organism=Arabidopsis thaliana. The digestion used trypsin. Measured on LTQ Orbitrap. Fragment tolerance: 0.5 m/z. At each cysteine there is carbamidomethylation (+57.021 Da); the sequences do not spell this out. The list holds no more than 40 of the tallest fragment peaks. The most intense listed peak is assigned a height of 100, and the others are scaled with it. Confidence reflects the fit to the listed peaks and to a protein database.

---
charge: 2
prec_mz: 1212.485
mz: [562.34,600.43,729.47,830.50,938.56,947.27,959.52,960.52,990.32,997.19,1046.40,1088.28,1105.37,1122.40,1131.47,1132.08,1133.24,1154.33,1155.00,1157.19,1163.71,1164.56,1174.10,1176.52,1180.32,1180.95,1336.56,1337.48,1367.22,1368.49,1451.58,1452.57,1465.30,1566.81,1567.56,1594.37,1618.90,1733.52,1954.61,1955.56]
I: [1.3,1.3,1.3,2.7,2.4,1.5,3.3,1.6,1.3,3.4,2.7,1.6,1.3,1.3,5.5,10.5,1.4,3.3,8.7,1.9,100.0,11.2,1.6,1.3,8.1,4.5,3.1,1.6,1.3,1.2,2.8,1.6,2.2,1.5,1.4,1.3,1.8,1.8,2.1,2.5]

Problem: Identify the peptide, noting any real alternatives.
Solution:
- SFVVEES(ph)DDDM(ox)DETEEVKPK, 0.98

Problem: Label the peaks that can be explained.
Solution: 600.43 y5, 729.47 y6, 830.50 y7, 959.52 y8, 1336.56 y11, 1451.58 y12, 1465.30 b12, 997.19 y17-H3PO4(2+), 990.32 b9-H3PO4, 1105.37 b10-H3PO4, 1954.61 b17-H3PO4, 1163.71 precursor-H3PO4(2+), 960.52 y8 iso1, 1337.48 y11 iso1, 1452.57 y12 iso1, 1955.56 b17-H3PO4 iso1

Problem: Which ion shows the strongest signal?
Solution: Identity of m/z 1163.71: precursor-H3PO4(2+) - the whole peptide after loss of phosphoric acid.

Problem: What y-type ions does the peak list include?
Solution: y5, y6, y7, y8, y11 and y12.

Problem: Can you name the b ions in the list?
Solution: b12.